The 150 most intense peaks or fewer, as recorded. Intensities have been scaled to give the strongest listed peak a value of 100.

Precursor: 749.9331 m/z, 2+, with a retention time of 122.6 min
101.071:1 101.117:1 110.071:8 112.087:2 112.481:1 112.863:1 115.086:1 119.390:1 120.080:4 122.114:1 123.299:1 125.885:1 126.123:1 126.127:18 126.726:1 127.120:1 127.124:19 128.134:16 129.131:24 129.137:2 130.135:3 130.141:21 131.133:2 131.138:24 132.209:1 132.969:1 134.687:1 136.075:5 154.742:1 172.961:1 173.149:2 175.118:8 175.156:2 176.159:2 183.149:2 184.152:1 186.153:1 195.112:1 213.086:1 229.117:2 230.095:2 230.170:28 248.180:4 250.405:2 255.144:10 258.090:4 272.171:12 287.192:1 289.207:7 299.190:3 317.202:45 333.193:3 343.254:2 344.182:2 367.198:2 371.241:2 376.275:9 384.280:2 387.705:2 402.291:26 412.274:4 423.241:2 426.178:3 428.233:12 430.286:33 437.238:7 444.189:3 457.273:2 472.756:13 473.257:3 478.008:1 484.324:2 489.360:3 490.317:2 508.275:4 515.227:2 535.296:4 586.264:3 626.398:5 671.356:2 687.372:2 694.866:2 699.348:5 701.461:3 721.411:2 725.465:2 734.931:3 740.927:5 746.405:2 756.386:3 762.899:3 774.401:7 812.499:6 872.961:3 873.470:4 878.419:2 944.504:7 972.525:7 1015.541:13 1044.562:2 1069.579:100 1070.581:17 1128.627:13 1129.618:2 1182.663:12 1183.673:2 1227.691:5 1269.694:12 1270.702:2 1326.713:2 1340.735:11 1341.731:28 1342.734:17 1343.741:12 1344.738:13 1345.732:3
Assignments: 112.09 = imm. R-NH3, 126.12 = reporter, 126.13 = reporter, 127.12 = reporter, 127.12 = reporter, 128.13 = reporter, 129.13 = reporter, 129.14 = reporter, 130.14 = reporter, 130.14 = reporter, 131.13 = reporter, 131.14 = reporter, 175.12 = y1, 230.10 = internal-PC[+57.0215]-CO, 230.17 = whole tag, 255.14 = y2-NH3, 258.09 = internal-PC[+57.0215], 272.17 = y2, 289.21 = a1, 317.20 = b1, 371.24 = y3, 402.29 = a2, 412.27 = b2-H2O, 430.29 = b2, 444.19 = internal-PC[+57.0215]SV, 484.32 = y4, 515.23 = internal-PC[+57.0215]SVA, 535.30 = y10^2, 586.26 = internal-PC[+57.0215]SVAA, 626.40 = y6, 687.37 = b4, 725.47 = y7, 740.93 = p-H2O^2, 746.41 = a5, 756.39 = b5-H2O, 774.40 = b5, 812.50 = y8, 873.47 = b6, 944.50 = b7, 972.53 = y9, 1015.54 = b8, 1069.58 = y10, 1070.58 = y10 M+1, 1128.63 = b9, 1182.66 = y11, 1183.67 = y11 M+1, 1227.69 = b10
Rank 1: [+229.1629]-SIPC[+57.0215]SVAALVPR (99%)
Mods: a TMT 6/10/11-plex tag on the N-terminus and carbamidomethylation on C4 | Elemental formula: C63[13C]4H116N17[15N]O18S | Monoisotopic mass: 1497.8540 Da | Error: -1.6 ppm | Matched intensity: 67% | Cleavages seen: 11 of 11 | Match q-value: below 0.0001 | Protein: 3-oxoacyl-[acyl-carrier-protein] synthase, mitochondrial (OXSM, A0ABI7X152) | Residues: 84-95 | Taxon: Felis catus | Precursor neutral mass: 1497.852 Da | Order not shown by the fragments: none

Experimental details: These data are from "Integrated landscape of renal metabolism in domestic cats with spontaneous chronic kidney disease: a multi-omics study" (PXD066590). The material is from Felis catus. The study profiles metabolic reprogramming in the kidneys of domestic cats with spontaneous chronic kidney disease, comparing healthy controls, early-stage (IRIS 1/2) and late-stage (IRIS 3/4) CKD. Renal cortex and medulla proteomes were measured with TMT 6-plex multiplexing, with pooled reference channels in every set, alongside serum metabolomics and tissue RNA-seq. Sample conditions: material: kidney cortex. Digestion was done with trypsin. Acquisition was done on Orbitrap Fusion Lumos.